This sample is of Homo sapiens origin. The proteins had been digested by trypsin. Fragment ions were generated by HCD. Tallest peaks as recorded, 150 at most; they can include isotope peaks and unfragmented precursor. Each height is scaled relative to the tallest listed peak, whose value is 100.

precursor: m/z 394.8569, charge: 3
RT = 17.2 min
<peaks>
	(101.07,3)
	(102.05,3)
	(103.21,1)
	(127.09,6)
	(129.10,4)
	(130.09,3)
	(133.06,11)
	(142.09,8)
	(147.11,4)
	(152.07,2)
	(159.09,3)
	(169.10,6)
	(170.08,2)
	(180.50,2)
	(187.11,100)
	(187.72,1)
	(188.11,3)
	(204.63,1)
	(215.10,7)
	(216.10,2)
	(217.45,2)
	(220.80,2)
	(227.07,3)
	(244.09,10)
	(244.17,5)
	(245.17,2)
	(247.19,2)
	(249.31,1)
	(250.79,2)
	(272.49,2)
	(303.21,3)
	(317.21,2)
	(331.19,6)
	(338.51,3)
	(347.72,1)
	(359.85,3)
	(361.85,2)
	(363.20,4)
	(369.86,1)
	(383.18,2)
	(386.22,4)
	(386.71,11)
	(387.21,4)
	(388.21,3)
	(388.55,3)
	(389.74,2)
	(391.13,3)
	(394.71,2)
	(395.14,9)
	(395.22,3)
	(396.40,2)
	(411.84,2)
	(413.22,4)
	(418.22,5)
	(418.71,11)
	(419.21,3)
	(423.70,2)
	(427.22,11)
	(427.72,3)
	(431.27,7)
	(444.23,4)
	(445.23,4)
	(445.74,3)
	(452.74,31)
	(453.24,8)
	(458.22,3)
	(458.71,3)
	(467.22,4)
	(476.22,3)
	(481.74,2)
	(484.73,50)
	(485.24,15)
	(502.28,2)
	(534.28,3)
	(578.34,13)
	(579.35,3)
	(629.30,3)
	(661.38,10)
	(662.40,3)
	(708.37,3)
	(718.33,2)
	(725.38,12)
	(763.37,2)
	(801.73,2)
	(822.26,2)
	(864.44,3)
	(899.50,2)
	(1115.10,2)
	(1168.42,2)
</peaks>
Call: DVDQM[Oxidation]FQRK
How sure: firm
Calculated monoisotopic mass: 1181.5499 Da; Order not shown by the fragments: D1-V2
Fragment ions: 147.11 [y1 +K], 303.21 [y2 +R], 431.27 [y3 +Q], 578.34 [y4 +F], 725.38 [y5 +M[Oxidation]], 363.20 [y5++], 427.22 [y6++ +Q], 484.73 [y7++ +D], 215.10 [b2 +DV], 129.10 [y1-H2O], 130.09 [y1-NH3], 661.38 [y5-CH4SO], 331.19 [y5-CH4SO++], 395.22 [y6-CH4SO++], 418.71 [y6-NH3++], 452.74 [y7-CH4SO++], 476.22 [y7-NH3++], 187.11 [a2], 216.10 [int DQ-CO], 244.09 [int DQ], 391.13 [int DQM[Oxidation]], 101.07 [immonium Q], 188.11 [a2 isotope], 419.21 [y6-NH3++ isotope], 427.72 [y6++ isotope], 485.24 [y7++ isotope]